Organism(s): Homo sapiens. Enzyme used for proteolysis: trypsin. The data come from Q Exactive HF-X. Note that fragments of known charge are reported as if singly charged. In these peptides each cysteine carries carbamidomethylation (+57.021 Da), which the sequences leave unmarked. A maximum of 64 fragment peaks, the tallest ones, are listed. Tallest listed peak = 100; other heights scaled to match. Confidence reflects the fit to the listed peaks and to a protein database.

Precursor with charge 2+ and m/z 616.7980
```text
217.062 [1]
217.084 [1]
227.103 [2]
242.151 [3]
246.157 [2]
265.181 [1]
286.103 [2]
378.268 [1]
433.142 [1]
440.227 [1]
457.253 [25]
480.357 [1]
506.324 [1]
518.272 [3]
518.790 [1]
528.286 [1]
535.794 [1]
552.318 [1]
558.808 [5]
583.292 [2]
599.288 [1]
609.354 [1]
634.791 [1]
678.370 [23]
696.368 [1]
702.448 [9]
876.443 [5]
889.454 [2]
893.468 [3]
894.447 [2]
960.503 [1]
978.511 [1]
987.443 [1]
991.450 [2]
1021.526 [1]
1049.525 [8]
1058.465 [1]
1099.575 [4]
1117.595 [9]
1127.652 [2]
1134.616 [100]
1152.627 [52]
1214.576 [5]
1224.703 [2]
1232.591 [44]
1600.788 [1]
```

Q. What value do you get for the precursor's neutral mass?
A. The expression (m/z − 1.00728) × 2 evaluates to 1231.581 Da.

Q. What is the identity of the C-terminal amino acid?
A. R = arginine.

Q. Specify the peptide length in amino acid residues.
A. Residue count: 11.

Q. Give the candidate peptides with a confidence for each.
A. LQGPRGS(+79.97)PNAR (confidence 0.99)

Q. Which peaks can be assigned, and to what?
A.
ion	m/z
y(2)	246.157
y(4)	457.253
y(9)	991.450
b(2)	242.151
b(6)	609.354
b(9)	987.443
y(4)-NH3	440.227
y(6)-H3PO4	583.292
y(9)-H3PO4	893.468
y(10)-H3PO4	1021.526
b(7)-H3PO4	678.370
b(10)-H3PO4	960.503
precursor	1232.591

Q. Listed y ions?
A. y2, y4 and y9.

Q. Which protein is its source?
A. Nucleolin (NCL, P19338), residues 557 to 567.

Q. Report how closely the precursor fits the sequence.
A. A theoretical m/z of 616.7984 puts the error at -0.7 ppm.

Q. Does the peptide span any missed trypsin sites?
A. Number missed: 1, directly after R5.